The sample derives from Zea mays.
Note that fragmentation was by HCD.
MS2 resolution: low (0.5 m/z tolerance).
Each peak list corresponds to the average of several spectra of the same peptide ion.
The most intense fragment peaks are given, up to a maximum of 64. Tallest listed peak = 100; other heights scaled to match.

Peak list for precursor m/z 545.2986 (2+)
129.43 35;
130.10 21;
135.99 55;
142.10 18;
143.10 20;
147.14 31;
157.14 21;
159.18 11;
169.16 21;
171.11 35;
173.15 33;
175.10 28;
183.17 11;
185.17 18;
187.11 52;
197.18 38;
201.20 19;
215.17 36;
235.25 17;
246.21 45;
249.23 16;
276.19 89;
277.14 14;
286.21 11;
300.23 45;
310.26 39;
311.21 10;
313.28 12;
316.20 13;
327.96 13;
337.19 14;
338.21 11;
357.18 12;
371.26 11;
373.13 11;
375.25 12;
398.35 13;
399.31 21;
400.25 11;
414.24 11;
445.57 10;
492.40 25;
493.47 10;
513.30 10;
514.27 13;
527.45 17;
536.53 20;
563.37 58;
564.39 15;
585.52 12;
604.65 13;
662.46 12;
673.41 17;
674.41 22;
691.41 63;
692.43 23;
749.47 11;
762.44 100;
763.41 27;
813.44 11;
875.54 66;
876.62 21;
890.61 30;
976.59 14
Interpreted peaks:
  175.10 y1
  276.19 y2
  492.40 y4
  563.37 y5
  691.41 y6
  762.44 y7
  875.54 y8
  976.59 y9
  215.17 b2
  399.31 b4
  527.45 b5
  157.14 y1-H2O
  673.41 y6-H2O
  674.41 y6-NH3
  197.18 b2-H2O
  310.26 b3-H2O
  187.11 a2
  300.23 a3
  371.26 a4
  536.53 prec-H2O²⁺
  493.47 y4 iso1
  564.39 y5 iso1
  692.43 y6 iso1
  763.41 y7 iso1
  876.62 y8 iso1
Candidates:
1. LTLAQATDTR 0.99
Modifications: none; Chemical formula: C45H80N14O17; Share of listed intensity explained: 56%; Order taken from the database: T7-D8